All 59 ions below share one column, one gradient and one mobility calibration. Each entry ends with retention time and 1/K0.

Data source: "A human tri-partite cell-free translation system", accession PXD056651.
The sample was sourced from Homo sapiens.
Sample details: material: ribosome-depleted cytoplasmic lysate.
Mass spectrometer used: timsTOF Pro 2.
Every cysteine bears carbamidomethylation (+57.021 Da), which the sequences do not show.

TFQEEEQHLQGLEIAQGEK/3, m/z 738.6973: 61.4 min, 1/K0 0.971
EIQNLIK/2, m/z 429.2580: 42.7 min, 1/K0 0.798
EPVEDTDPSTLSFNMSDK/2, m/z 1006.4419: 68.8 min, 1/K0 1.136
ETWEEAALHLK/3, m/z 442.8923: 65.3 min, 1/K0 0.756
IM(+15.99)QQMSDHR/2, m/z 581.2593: 9.4 min, 1/K0 0.889
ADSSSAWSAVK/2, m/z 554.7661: 33.6 min, 1/K0 0.842
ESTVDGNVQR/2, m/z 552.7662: 13.1 min, 1/K0 0.832
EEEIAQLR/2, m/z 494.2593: 35.1 min, 1/K0 0.825
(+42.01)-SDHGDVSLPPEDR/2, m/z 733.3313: 40.7 min, 1/K0 0.971
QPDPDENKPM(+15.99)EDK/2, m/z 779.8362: 9.6 min, 1/K0 0.978
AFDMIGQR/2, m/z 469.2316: 47.1 min, 1/K0 0.790
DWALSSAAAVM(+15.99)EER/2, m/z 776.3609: 49.9 min, 1/K0 1.026
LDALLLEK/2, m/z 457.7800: 64.9 min, 1/K0 0.797
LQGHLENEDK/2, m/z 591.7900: 10.9 min, 1/K0 0.866
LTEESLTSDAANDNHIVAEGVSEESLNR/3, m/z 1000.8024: 65.9 min, 1/K0 1.042
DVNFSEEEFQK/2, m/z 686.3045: 54.5 min, 1/K0 0.944
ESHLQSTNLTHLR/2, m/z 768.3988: 29.4 min, 1/K0 1.054
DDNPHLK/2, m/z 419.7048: 9.8 min, 1/K0 0.760
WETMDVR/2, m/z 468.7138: 41.3 min, 1/K0 0.796
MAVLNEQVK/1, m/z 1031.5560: 40.8 min, 1/K0 1.282
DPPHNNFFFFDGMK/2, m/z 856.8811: 88.5 min, 1/K0 1.075
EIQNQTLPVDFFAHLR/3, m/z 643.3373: 95.4 min, 1/K0 0.904
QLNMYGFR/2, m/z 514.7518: 57.0 min, 1/K0 0.855
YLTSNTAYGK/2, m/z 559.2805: 25.3 min, 1/K0 0.874
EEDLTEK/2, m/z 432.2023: 12.3 min, 1/K0 0.794
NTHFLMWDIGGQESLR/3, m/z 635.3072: 84.3 min, 1/K0 0.862
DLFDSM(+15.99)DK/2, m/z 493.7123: 40.4 min, 1/K0 0.821
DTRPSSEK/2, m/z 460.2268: 2.8 min, 1/K0 0.766
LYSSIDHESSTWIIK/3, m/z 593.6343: 65.8 min, 1/K0 0.798
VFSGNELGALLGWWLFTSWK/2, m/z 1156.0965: 106.5 min, 1/K0 1.248
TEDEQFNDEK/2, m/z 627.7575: 15.8 min, 1/K0 0.892
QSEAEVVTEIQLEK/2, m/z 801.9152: 65.2 min, 1/K0 1.033
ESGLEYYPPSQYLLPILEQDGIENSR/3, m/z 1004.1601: 104.6 min, 1/K0 1.167
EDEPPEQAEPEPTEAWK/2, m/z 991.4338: 51.3 min, 1/K0 1.097
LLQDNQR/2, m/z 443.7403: 13.7 min, 1/K0 0.781
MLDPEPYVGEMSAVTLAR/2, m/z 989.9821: 94.0 min, 1/K0 1.185
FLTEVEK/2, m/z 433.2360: 36.4 min, 1/K0 0.761
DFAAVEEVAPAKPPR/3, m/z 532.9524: 58.4 min, 1/K0 0.861
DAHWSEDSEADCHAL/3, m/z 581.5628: 41.4 min, 1/K0 0.806
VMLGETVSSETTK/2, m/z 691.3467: 42.2 min, 1/K0 0.946
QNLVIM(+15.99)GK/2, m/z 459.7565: 28.8 min, 1/K0 0.797
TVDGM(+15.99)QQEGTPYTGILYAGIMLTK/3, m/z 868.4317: 104.3 min, 1/K0 1.106
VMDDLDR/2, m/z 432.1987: 25.2 min, 1/K0 0.768
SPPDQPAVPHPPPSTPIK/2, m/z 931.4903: 48.9 min, 1/K0 1.097
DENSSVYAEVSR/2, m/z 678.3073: 38.0 min, 1/K0 0.933
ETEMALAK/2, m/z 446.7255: 25.8 min, 1/K0 0.777
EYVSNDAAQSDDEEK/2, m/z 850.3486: 18.5 min, 1/K0 1.008
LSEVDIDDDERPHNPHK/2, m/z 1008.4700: 26.0 min, 1/K0 1.126
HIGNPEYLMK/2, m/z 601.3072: 39.4 min, 1/K0 0.893
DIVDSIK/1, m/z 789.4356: 67.7 min, 1/K0 1.030
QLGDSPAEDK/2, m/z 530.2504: 15.4 min, 1/K0 0.833
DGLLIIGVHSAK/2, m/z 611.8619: 66.6 min, 1/K0 0.986
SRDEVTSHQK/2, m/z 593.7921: 5.7 min, 1/K0 0.861
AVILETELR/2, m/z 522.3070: 59.8 min, 1/K0 0.869
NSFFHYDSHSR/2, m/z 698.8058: 29.0 min, 1/K0 0.966
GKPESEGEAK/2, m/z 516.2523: 3.3 min, 1/K0 0.837
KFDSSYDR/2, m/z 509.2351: 13.2 min, 1/K0 0.819
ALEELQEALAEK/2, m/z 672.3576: 69.8 min, 1/K0 0.970
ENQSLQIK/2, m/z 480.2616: 23.8 min, 1/K0 0.815